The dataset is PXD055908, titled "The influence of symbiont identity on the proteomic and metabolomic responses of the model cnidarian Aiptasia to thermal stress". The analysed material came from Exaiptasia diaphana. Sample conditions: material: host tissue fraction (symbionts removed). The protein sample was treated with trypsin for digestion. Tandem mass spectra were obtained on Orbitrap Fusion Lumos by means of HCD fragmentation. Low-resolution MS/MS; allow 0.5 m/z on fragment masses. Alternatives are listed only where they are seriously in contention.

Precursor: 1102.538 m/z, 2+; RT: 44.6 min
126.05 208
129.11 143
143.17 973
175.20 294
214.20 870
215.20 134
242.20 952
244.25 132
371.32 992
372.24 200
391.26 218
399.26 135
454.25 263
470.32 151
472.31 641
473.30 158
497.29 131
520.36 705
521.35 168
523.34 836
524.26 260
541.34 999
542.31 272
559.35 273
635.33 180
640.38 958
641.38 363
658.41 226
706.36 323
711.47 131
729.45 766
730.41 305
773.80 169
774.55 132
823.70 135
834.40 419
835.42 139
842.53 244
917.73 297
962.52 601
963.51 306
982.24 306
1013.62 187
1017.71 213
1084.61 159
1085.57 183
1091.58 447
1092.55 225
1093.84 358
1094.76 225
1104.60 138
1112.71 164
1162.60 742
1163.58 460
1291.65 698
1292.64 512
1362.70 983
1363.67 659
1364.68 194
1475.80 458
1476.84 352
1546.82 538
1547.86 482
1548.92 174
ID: (+57.02)-LAETSVALAEAEKQADESER
Conf.: strong
Also possible: none
Explained intensity: 85% | Bonds covered: 18 of 19 | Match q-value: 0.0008 | Protein: Tropomyosin (A0A913Y901) | Species: Exaiptasia diaphana
Annotation: 175.20 (y1), 391.26 (y3), 520.36 (y4), 635.33 (y5), 706.36 (y6), 834.40 (y7), 962.52 (y8), 1091.58 (y9), 1162.60 (y10), 1291.65 (y11), 1362.70 (y12), 1475.80 (y13), 1546.82 (y14), 773.80 (y14²⁺), 823.70 (y15²⁺), 917.73 (y17²⁺), 982.24 (y18²⁺), 1017.71 (y19²⁺), 242.20 (b2), 371.32 (b3), 472.31 (b4), 559.35 (b5), 658.41 (b6), 729.45 (b7), 842.53 (b8), 454.25 (b4-H2O), 541.34 (b5-H2O), 640.38 (b6-H2O), 711.47 (b7-H2O), 143.17 (a1), 214.20 (a2), 1093.84 (parent-H2O²⁺), 372.24 (b3 M+1), 473.30 (b4 M+1), 521.35 (y4 M+1), 542.31 (b5-H2O M+1), 641.38 (b6-H2O M+1), 730.41 (b7 M+1), 835.42 (y7 M+1), 963.51 (y8 M+1), 1092.55 (y9 M+1), 1163.58 (y10 M+1), 1292.64 (y11 M+1), 1363.67 (y12 M+1), 1476.84 (y13 M+1), 1547.86 (y14 M+1)